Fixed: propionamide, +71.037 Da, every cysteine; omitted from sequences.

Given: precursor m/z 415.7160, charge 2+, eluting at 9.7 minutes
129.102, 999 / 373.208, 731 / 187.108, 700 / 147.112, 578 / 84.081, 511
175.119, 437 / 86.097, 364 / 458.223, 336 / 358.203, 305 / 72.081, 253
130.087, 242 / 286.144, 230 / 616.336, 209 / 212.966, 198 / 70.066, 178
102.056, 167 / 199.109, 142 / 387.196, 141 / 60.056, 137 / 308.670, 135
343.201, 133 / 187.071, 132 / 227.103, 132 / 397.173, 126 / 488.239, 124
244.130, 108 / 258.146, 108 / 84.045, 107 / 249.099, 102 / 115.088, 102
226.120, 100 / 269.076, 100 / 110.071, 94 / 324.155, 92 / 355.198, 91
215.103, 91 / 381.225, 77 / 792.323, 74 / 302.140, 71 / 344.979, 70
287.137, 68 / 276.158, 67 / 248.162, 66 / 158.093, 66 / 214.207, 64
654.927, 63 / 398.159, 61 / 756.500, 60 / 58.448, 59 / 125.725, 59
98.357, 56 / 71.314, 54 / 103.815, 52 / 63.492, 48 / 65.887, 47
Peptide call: DVKDPEK
Certainty: almost certain
Next best: none in contention
PTMs: none
Precursor error: -0.8 ppm
Intensity explained: 65%
Bonds covered: 6 of 6
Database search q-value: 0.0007
Order not shown by the fragments: none
Fragment matches:
m/z 70.066: immonium P
m/z 72.081: immonium V
m/z 84.045: immonium E-H2O
m/z 84.081: immonium K-NH3
m/z 102.056: immonium E
m/z 129.102: y1-H2O
m/z 130.087: y1-NH3
m/z 147.112: y1
m/z 187.108: a2
m/z 199.109: internal-PE-CO
m/z 215.103: b2
m/z 227.103: internal-PE
m/z 244.130: internal-KD
m/z 258.146: y2-H2O
m/z 276.158: y2
m/z 308.670: y5^2+
m/z 343.201: b3
m/z 355.198: y3-H2O
m/z 358.203: y6^2+
m/z 373.208: y3
m/z 458.223: b4
m/z 488.239: y4
m/z 616.336: y5

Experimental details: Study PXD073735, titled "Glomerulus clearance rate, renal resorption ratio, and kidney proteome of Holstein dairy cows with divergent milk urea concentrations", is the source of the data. The sample is from Bos taurus. Recorded for this sample: strain: German Holstein; material: kidney cortex and medulla; medium: total mixed ration, 15% crude protein. The enzyme used for digestion was trypsin. Mass spectrometer used: Q Exactive HF.